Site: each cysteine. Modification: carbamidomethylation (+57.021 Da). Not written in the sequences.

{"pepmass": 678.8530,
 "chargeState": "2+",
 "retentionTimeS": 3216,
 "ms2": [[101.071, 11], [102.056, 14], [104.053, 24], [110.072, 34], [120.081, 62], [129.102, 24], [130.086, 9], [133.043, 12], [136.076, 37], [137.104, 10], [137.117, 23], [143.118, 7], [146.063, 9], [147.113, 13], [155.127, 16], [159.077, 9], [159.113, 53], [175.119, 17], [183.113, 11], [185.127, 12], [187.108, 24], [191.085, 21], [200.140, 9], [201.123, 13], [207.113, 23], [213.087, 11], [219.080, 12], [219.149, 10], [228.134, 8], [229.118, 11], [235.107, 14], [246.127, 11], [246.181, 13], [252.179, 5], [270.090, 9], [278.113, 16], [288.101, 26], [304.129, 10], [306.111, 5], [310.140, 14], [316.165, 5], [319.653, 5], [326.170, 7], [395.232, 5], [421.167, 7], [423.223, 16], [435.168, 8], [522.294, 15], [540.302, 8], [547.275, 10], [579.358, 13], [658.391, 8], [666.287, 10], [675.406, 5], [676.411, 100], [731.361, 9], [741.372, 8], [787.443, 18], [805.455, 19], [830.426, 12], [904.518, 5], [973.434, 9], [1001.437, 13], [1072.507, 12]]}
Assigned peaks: 155.127: y1, 579.358: y5, 676.411: y6, 805.455: y7, 904.518: y8, 219.080: b2, 306.111: b3, 137.117: y1-H2O, 787.443: y7-H2O, 288.101: b3-H2O, 435.168: b4-H2O, 191.085: a2, 278.113: a3, 310.140: int PPD, 326.170: int VEP, 423.223: int VEPP, 522.294: int PPDIV, 102.056: imm E, 104.053: imm M, 120.081: imm F
Proposed sequence: MSSFVEPPDIVK(+8.01) (confident)
Chemical formula: C55[13C]6H97N11[15N]2O19S
Bond coverage: 7 of 11
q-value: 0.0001
Taxon: Homo sapiens
Order not shown by the fragments: M1-S2, P8-V11

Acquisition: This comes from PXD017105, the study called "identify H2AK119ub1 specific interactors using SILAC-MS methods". Sample source (organism): Homo sapiens. Experimental condition: strain: HEK293T; material: nuclear extract pull-down; extract: mononucleosome pull-down, in-gel digest; bait: H2AK119ub1 mononucleosome and unmodified H2A mononucleosome mixed. Cleaved with trypsin. The instrument was Q Exactive, and the fragmentation method was HCD.